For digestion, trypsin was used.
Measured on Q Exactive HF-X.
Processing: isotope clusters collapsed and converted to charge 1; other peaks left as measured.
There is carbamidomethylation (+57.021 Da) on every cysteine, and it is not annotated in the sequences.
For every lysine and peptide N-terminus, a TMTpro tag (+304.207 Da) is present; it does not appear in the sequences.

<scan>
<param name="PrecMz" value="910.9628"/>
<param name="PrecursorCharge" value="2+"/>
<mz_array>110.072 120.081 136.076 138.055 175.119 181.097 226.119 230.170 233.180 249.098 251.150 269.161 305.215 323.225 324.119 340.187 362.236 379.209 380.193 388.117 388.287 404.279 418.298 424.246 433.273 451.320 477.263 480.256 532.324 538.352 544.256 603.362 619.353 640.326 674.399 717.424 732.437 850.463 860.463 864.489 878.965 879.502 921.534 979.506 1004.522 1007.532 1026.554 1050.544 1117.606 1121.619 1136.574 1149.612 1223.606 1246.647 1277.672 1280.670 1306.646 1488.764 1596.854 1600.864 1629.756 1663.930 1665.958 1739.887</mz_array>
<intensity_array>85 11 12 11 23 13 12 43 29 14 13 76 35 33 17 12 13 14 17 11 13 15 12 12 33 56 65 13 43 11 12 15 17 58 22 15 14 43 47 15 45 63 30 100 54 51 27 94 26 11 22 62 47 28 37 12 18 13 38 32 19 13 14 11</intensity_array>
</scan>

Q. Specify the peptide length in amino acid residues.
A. A total of 13 residues.

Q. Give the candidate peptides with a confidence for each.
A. GDYPLEAVQM(+15.99)QHL - 0.99

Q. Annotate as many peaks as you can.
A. 110.072 -> imm. H, 136.076 -> imm. Y, 251.150 -> y2-H2O, 269.161 -> y2, 305.215 -> cleaved tag, 340.187 -> int. PLE, 362.236 -> b1, 379.209 -> y3-H2O, 380.193 -> y3-NH3, 477.263 -> b2, 480.256 -> y4-CH4SO, 544.256 -> y4, 640.326 -> b3, 850.463 -> b5, 878.965 -> parent-CH4SO 2+, 979.506 -> b6, 1050.544 -> b7, 1117.606 -> y10-CH4SO, 1121.619 -> a8, 1149.612 -> b8, 1277.672 -> b9, 1280.670 -> y11-CH4SO, 1488.764 -> b11-CH4SO